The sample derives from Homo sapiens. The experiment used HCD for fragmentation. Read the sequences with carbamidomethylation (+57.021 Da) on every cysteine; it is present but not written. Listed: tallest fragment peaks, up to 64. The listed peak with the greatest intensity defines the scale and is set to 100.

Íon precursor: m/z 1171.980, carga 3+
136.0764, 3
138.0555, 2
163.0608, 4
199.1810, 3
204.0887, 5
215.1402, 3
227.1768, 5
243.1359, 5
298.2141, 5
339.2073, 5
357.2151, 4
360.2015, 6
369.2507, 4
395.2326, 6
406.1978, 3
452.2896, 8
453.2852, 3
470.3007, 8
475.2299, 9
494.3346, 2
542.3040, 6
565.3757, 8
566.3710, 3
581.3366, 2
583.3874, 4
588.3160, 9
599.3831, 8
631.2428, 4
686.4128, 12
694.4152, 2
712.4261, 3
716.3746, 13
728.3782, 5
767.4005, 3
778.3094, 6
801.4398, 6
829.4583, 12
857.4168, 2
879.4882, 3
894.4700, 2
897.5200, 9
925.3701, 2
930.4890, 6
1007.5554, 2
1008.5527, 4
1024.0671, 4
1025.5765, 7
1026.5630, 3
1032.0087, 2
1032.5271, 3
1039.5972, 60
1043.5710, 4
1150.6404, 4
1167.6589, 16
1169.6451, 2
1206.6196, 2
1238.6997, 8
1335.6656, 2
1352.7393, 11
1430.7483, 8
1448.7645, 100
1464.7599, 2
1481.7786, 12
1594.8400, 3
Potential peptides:
  [Acetyl]-YFKTIEDLRNKIIAATIENAQPILQIDNAR | 90%
Intensity explained: 42%
Bond coverage: 10 of 29
Protein: Keratin, type I cytoskeletal 16 (KRT16, P08779)
Position in protein: 167-196
Precursor neutral mass: 3512.918 Da
Order not fixed by the main ion series: Y1-I17, P22-I23, N28-R30
What each peak is: 1039.5972 is y9+, 1167.6589 is y10+, 716.3746 is y6+, 1481.7786 is y13+, 829.4583 is y7+, 1352.7393 is y12+, 475.2299 is y4+, 588.3160 is y5+, 565.3757 is internal-PILQI, 452.2896 is internal-QPIL, 1238.6997 is y11+, 360.2015 is y3+, 298.2141 is internal-IIA, 339.2073 is internal-QPI, 1150.6404 is y10-NH3+, 357.2151 is internal-IAAT, 1024.0671 is y19-NH3++, 369.2507 is internal-IIAA, 136.0764 is imm. Y, 1464.7599 is y13-NH3+